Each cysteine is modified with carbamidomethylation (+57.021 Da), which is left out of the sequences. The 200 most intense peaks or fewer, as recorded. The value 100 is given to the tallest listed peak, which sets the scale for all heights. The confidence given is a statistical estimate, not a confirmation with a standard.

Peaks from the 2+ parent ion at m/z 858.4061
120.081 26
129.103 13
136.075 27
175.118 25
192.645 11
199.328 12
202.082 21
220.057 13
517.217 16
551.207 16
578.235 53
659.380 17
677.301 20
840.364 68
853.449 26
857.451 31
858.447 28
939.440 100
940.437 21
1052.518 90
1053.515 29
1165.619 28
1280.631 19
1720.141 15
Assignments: y(1)+ at 175.118 | y(5)+ at 578.235 | y(6)+ at 677.301 | y(7)+ at 840.364 | y(8)+ at 939.440 | y(9)+ at 1052.518 | y(11)+ at 1280.631 | b(5)+ at 551.207 | internal-SN at 202.082 | imm(F) at 120.081 | imm(Y) at 136.075 | y(8)+ M+1 at 940.437 | y(9)+ M+1 at 1053.515
Candidate: FSNSDIIVYVGCGER
How sure: high
Molecular formula: C74H114N20O25S; Calculated mass: 1714.7985 Da; Error: -0.5 ppm; Intensity explained: 71%; Bonds covered: 8 of 14; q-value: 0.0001; Organism: Aspergillus brasiliensis; Measured neutral mass: 1714.798 Da; Order not shown by the fragments: F1-S4, G11-E14

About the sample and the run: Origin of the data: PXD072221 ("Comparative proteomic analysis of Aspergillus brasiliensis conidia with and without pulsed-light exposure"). This one is from Aspergillus brasiliensis CBS 101740. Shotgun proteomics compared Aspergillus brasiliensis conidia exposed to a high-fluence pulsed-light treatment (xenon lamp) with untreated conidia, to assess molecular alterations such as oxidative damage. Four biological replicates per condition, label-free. Recorded for this sample: strain: CBS 101740; material: conidia; treatment: untreated control; dose: 0 J/cm2. The peptides result from digestion with trypsin. Instrument used: Q Exactive HF.